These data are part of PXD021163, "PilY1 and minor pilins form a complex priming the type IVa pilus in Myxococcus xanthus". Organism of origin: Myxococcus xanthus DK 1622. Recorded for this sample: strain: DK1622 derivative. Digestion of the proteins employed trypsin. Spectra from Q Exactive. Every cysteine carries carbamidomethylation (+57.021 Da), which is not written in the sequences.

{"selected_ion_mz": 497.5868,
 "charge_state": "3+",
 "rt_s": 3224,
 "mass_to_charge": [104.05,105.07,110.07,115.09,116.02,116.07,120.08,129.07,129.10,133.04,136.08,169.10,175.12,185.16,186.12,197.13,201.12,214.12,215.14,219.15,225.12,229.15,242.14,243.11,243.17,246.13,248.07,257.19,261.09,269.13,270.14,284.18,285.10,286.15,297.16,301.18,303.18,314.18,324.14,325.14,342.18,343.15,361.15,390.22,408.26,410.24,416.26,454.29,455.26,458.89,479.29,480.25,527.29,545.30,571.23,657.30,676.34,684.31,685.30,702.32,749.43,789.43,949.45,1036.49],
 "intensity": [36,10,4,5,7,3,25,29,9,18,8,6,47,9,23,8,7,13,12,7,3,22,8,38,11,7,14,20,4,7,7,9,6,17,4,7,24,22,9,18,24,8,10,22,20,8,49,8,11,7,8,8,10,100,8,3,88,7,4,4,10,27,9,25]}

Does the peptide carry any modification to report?
No.

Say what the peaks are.
104.05 is Imm-M, 129.07 is b2, 133.04 is Imm-C(cam), 175.12 is y1, 186.12 is internal-NV-CO, 201.12 is internal-IS, 214.12 is internal-NV, 243.11 is b3, 248.07 is internal-SC, 261.09 is internal-ME, 286.15 is y2-NH3, 303.18 is y2, 314.18 is a4, 342.18 is b4, 343.15 is internal-ISC-H2O, 361.15 is internal-ISC, 416.26 is y3, 455.26 is b5, 527.29 is y4-H2O, 545.30 is y4, 676.34 is y5, 684.31 is b7-H2O, 685.30 is b7-NH3, 702.32 is b7, 789.43 is y6, 1036.49 is y8

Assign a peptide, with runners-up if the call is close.
GANVISCLMEIQR, probability 0.99

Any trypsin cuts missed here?
Missed cleavages: none.

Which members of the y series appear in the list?
y1, y2, y3, y4, y5, y6 and y8.